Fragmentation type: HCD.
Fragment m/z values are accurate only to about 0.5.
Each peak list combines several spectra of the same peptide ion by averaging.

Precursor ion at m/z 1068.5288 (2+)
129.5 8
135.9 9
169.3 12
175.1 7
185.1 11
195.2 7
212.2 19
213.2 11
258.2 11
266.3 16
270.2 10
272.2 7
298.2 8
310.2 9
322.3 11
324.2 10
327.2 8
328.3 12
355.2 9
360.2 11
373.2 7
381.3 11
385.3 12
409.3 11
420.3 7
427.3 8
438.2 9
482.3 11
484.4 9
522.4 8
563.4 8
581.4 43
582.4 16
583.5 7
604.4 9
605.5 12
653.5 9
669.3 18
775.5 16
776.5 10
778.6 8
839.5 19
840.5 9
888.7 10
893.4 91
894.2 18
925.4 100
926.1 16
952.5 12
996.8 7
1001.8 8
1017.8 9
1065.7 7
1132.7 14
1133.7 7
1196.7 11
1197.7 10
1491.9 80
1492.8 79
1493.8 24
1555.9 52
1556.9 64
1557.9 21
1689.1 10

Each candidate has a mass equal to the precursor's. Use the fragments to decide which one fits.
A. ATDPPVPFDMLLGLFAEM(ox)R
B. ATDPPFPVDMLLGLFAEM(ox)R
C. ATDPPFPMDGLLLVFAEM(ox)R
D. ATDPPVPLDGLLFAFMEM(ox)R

A = ATDPPVPFDMLLGLFAEM(ox)R. Matched b and y ions: 14 for A, 11 for B, 8 for C and 9 for D.

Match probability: 99%
Assigned peaks: y1 175.1 | b3-H2O 270.2 | y2 322.3 | b4 385.3 | b5 482.3 | y4 522.4 | b6-H2O 563.4 | b6 581.4 | b6 isotope 582.4 | y5 669.3 | y13 2+ 778.6 | y7 839.5 | y7 isotope 840.5 | y16 2+ 925.4 | y8 952.5 | y9 1065.7 | y10 1196.7 | y10 isotope 1197.7 | y13 1555.9